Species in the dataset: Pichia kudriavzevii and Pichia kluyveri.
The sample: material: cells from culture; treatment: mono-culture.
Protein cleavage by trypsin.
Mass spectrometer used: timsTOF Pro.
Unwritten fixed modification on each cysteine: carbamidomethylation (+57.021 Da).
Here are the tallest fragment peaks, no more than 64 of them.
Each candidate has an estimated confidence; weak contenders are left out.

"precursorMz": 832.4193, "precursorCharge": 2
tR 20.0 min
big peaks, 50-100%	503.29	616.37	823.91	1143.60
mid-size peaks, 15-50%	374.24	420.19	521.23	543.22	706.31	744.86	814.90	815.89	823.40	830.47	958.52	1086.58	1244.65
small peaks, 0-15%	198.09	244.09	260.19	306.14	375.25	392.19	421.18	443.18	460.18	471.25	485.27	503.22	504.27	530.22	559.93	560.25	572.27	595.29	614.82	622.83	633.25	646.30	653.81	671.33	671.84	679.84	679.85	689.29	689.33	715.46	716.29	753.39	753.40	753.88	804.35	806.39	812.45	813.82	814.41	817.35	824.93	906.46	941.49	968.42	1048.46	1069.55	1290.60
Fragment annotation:
| m/z | ion |
|---|---|
| 260.19 | y2 |
| 374.24 | y3 |
| 503.29 | y4 |
| 616.37 | y5 |
| 830.47 | y7 |
| 958.52 | y8 |
| 1086.58 | y9 |
| 1143.60 | y10 |
| 1244.65 | y11 |
| 622.83 | y11++ |
| 679.85 | y12++ |
| 753.39 | y13++ |
| 306.14 | b3 |
| 420.19 | b4 |
| 521.23 | b5 |
| 706.31 | b7 |
| 1048.46 | b10 |
| 1290.60 | b12 |
| 485.27 | y4-H2O |
| 812.45 | y7-H2O |
| 941.49 | y8-NH3 |
| 471.25 | y8-NH3++ |
| 1069.55 | y9-NH3 |
| 671.33 | y12-NH3++ |
| 744.86 | y13-NH3++ |
| 503.22 | b5-H2O |
| 560.25 | b6-H2O |
| 689.29 | b7-NH3 |
| 817.35 | b8-NH3 |
| 392.19 | a4 |
| 823.40 | prec-H2O++ |
| 823.91 | prec-NH3++ |
| 244.09 | internal QD |
| 671.84 | y12-NH3++ iso1 |
| 753.88 | y13++ iso1 |
Potential peptides:
* TGFNTGQQDVLENLK	very high
Mods: none
Protein match: Crh-like protein (DAPK24_027260, A0AAV5R6C8)
Measured neutral mass: 1662.824 Da